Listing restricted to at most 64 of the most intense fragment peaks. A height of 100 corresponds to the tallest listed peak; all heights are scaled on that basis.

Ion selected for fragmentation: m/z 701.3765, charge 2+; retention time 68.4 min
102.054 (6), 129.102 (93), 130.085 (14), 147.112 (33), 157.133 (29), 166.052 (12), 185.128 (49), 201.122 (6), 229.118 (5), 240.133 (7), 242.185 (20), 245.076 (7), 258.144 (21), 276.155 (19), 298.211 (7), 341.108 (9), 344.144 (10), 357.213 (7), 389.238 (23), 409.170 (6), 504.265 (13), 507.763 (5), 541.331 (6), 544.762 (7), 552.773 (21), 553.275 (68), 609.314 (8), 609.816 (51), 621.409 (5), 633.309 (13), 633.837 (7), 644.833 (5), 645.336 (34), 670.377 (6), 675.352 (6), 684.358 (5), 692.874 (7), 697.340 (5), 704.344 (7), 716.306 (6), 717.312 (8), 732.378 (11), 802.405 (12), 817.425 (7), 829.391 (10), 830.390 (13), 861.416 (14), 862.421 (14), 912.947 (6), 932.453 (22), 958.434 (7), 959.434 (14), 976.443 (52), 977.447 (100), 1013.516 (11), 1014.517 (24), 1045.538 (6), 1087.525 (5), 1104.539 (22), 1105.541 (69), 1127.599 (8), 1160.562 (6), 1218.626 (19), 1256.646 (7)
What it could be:
#1 LAIKDEVEDLEK (confident)
Modifications: none
Chemical formula: C61H104N14O23
Theoretical neutral mass: 1400.7399 Da
Error: -1.0 ppm
Matched intensity: 45%
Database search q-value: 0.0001
Peak labels: 147.112 (y1), 276.155 (y2), 389.238 (y3), 504.265 (y4), 633.309 (y5), 732.378 (y6), 861.416 (y7), 976.443 (y8), 1104.539 (y9), 552.773 (y9++), 609.314 (y10++), 644.833 (y11++), 185.128 (b2), 298.211 (b3), 541.331 (b5), 670.377 (b6), 1013.516 (b9), 129.102 (y1-H2O), 130.085 (y1-NH3), 258.144 (y2-H2O), 958.434 (y8-H2O), 157.133 (a2), 344.144 (int(DEV)), 357.213 (int(IKD)), 102.054 (imm(E)), 862.421 (y7 M+1)

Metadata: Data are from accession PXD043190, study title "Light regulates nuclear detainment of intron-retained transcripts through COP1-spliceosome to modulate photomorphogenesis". Material from Arabidopsis thaliana was analysed. Experimental condition: genotype: DCS1 overexpression (YFP tag); treatment: immunoprecipitation bait DCS1 (YFP tag). Proteolysis: trypsin. Instrument: Orbitrap Fusion (fragmentation by HCD).